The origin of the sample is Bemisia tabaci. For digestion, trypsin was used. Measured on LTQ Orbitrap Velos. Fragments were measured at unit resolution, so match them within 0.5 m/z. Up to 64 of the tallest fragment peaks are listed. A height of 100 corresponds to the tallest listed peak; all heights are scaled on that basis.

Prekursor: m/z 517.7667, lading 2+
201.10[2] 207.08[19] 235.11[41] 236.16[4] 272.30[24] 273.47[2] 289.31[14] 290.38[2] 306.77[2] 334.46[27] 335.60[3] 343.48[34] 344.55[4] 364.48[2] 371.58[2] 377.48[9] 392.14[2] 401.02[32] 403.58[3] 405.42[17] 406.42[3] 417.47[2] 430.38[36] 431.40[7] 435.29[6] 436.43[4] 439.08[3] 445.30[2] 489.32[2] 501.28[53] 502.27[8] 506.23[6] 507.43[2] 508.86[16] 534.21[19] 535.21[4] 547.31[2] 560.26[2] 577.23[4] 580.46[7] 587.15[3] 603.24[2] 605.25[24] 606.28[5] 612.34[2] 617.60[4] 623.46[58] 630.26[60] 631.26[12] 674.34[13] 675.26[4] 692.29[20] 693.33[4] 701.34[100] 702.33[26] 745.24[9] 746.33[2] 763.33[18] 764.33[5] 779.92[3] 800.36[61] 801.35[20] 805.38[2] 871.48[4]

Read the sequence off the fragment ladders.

Precursor record: m/z 517.7667 | charge 2+ | neutral mass 1033.519 Da.

y ladder, starting at 19.018 for water plus a proton, read from the C-terminus:
y2 272.30: +253.28 = possibly P + R (order not shown)
y4 430.38: +158.08 = possibly A + S, or G + T (order not shown)
y5 501.28: +70.90 = A
y6 630.26: +128.98 = E
y7 701.34: +71.08 = A
y8 800.36: +99.02 = V
y9 871.48: +71.12 = A
Step from the final y ion to the whole peptide (MH+): 163.05 = Y

Stepping through the b ions from the N-terminus, beginning from a proton (1.007):
b2 235.11: +234.10 = possibly A + Y, or F + S, or H + P, or M(+15.99) + S (order not shown)
b 534.21: +299.10 = possibly L/I + W (order not shown)
b 605.25: +71.04 = A
b 692.29: +87.04 = S
b 763.33: +71.04 = A
What remains between the final b ion and the whole peptide (MH+, less water)? 253.19 = possibly P + R (order not shown)

Sequence with mass gaps: YAVAEASA{253.28}.

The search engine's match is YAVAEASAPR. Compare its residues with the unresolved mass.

- PR: calculated 253.154, observed 253.28
Its calculated mass is 1033.519 Da, and the precursor gives 1033.519.

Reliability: secure
Fragment matches:
701.34: y7
800.36: y8
630.26: y6
501.28: y5
235.11: b2
430.38: y4
401.02: y8(2+)
702.33: y7+i
605.25: b6
272.30: y2
801.35: y8+i
692.29: b7
207.08: a2
534.21: b5
763.33: b8
508.86: p-H2O(2+)
674.34: b7-H2O
631.26: y6+i
502.27: y5+i
431.40: y4+i
506.23: a5
764.33: b8+i
606.28: b6+i
675.26: b7-H2O+i
693.33: b7+i
535.21: b5+i
871.48: y9
612.34: y6-H2O